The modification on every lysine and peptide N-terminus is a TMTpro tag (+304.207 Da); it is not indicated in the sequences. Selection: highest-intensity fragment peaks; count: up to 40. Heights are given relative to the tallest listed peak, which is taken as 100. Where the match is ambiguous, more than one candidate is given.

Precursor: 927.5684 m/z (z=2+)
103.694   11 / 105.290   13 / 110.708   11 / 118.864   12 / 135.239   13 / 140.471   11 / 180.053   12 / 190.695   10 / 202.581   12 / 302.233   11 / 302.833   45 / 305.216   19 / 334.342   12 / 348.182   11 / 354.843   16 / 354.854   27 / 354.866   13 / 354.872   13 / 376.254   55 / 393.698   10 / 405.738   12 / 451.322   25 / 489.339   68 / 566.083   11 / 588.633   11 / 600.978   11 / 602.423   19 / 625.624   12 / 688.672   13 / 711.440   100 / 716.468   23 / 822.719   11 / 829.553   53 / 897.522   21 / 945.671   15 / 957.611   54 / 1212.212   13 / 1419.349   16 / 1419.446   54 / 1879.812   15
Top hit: AILNLQWPYK [firm, 99%]
Elemental formula: C77[13C]14H142N16[15N]4O20 | Calculated monoisotopic mass: 1853.1060 Da | Precursor error: +8.7 ppm | Bonds covered: 8 of 9 | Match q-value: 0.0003 | Protein: Integrin alpha-V (Itgav, P43406) | Species: Mus musculus
Identified fragments:
mz,ion
305.216,whole tag
376.254,b1
451.322,y1
489.339,b2
602.423,b3
711.440,y3
716.468,b4
829.553,b5
897.522,y4
957.611,b6

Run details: Organism(s): Mus musculus. Sample details: run type: fraction series; material: white adipose tissue; fraction: basic pH reverse phase fraction 19. The proteins were cleaved with trypsin. The measurements used Q Exactive HF as the mass spectrometer and HCD for fragmentation.